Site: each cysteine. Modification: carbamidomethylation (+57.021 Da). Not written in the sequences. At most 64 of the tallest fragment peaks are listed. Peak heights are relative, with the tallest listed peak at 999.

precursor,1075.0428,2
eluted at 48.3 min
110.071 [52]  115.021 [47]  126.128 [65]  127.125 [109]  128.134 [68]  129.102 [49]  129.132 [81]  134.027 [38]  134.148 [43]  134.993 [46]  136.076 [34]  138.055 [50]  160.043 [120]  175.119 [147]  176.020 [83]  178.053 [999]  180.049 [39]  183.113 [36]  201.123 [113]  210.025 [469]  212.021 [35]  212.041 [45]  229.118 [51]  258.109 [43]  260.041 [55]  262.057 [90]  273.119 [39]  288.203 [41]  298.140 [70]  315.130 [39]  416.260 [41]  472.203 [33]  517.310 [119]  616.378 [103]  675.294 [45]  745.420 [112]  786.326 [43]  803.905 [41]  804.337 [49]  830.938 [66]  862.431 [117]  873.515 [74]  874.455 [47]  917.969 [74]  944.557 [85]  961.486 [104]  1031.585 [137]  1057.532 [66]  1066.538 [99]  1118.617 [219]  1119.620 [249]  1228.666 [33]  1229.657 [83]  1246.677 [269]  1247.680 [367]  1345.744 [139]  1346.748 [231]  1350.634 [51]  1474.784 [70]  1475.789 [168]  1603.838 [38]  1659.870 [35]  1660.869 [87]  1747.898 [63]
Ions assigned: y1 +R 175.119, y2 +L 288.203, y3 +Q 416.260, y4 +T 517.310, y5 +V 616.378, y6 +E 745.420, y7 +K 873.515, y8 +A 944.557, y9 +S 1031.585, y10 +S 1118.617, y11 +Q 1246.677, y12 +V 1345.744, y13 +E 1474.784, y15 +GQ 1659.870, b2 +EV 229.118, b7 675.294, b8 +E 804.337, y11-H2O 1228.666, y11-NH3 1229.657, b3-H2O 298.140, b5-H2O 472.203, b8-H2O 786.326, a2 201.123, internal-SGQ 273.119, internal-GQE 315.130, y10 isotope 1119.620, y11 isotope 1247.680
Leading candidate: EVSSSGQEVQSSAKEVTQLR
Conf.: 99%
Modified residues: none | Formula: C87H149N27O36 | Precursor error: +2.4 ppm | Intensity explained: 42% | Bonds covered: 15 of 19 | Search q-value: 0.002 | Protein match: Keratin, type I cytoskeletal 9 (KRT9, P35527) | Location: 355-374 | Termini: one end was not made by the enzyme | Residues the ladder does not order: E1-V2, G6-Q7

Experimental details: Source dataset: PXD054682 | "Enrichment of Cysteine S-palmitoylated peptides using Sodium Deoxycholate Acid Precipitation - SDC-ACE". Organisms in this study: Acyrthosiphon pisum and Mus musculus. The sample: material: tissue membrane protein fraction (pooled TMT mix of six tissues); tmt channels: kidney, heart, brain, liver, brown adipose tissue, white adipose tissue (2 replicates each), tissue mixture; extract: SDC-ACE enriched de-palmitoylated peptides; method: TMTpro labelling, high pH RP fractionation, Orbitrap Exploris 480, HCD; fraction: high pH fraction 03. Digestion: trypsin. Fragmentation = HCD.